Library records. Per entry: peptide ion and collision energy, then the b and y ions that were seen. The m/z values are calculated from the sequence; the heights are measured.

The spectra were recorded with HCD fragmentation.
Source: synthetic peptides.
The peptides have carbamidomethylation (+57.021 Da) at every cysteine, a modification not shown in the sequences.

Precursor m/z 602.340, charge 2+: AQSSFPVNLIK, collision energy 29
147.11 9 y1
200.10 63 b2
260.20 6 y2
287.14 10 b3
342.23 4 y6++
373.28 4 y3
374.17 1 b4
415.76 2 y7++
487.32 8 y4
521.24 1 b5
566.82 1 y10++
586.39 2 y5
683.45 68 y6
830.51 21 y7
917.55 24 y8
1004.58 100 y9

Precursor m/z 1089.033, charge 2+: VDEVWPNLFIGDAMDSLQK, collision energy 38
147.11 3 y1
215.10 44 b2
275.17 8 y2
344.15 100 b3
388.26 5 y3
443.21 15 b4
475.29 19 y4
590.31 10 y5
629.29 8 b5
721.35 7 y6
726.35 2 b6
726.36 2 y13++
792.39 17 y7
907.42 5 y8
964.44 29 y9
1077.52 13 y10
1224.59 10 y11
1337.68 3 y12
1451.72 2 y13
1548.77 9 y14

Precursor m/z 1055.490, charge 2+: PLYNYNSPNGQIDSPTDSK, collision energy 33
211.14 71 b2
234.14 29 y2
349.17 12 y3
374.21 32 b3
488.25 38 b4
547.27 100 y5
634.30 90 y6
651.31 30 b5
749.33 70 y7
852.39 12 b7
862.42 37 y8
1047.50 42 y10
1258.59 77 y12
1345.62 28 y13
1459.67 26 y14

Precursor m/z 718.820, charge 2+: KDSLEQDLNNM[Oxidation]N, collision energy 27
133.06 25 y1
244.13 28 b2
280.10 88 y2
331.16 8 b3
394.14 58 y3
444.25 30 b4
508.18 40 y4
522.25 5 b9++
573.29 63 b5
579.28 56 b10++
621.27 17 y5
652.79 100 b11++
701.35 54 b6
736.29 14 y6
816.37 46 b7
864.35 15 y7
929.46 78 b8
993.39 8 y8
1043.50 66 b9
1157.54 41 b10

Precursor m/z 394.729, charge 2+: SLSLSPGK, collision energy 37
147.11 12 y1
201.12 21 b2
204.13 26 y2
288.16 5 b3
301.19 100 y3
388.22 28 y4
501.30 2 y5
588.34 15 y6
701.42 1 y7

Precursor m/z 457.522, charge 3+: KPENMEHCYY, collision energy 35
182.08 100 y1
226.15 12 b2
355.20 3 b3
433.69 44 b7++
469.24 7 b4
513.71 23 b8++
600.28 6 b5
729.32 23 b6
866.38 20 b7